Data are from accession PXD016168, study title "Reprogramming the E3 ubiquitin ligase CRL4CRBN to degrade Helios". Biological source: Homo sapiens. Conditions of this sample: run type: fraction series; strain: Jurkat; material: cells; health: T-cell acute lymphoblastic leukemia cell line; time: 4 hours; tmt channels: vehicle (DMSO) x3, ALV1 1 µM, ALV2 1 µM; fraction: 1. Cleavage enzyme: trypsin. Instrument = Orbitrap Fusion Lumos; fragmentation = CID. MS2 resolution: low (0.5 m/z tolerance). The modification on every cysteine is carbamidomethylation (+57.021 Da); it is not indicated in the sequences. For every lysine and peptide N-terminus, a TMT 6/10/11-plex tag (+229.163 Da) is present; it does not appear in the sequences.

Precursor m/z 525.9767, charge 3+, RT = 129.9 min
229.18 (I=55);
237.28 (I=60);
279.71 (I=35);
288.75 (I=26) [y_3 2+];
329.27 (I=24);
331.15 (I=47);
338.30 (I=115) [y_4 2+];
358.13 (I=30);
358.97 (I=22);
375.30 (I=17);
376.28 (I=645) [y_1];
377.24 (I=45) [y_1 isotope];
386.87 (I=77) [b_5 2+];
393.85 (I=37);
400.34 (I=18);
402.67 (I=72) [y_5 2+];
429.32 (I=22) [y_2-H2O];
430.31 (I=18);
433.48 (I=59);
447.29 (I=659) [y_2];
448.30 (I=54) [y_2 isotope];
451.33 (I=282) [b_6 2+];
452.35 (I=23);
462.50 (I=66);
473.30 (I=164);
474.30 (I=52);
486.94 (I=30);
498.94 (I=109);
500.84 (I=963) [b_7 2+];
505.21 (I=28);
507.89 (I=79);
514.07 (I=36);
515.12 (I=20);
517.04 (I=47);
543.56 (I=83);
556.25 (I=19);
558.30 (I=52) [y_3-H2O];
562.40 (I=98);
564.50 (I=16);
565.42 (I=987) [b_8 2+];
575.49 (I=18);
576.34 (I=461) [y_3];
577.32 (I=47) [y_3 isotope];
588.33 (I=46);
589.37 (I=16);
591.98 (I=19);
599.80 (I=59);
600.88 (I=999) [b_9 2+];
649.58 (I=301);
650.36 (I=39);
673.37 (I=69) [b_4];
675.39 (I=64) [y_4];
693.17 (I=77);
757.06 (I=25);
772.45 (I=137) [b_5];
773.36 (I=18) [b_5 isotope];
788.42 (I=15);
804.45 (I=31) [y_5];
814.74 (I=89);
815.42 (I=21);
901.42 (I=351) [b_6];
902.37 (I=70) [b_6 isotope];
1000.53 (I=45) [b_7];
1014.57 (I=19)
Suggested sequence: GISWVEVEAK 90%
Theoretical neutral mass: 1574.9074 Da; Share of listed intensity explained: 76%; Cleavages seen: 6 of 9; Residues whose order the peaks leave open: G1-W4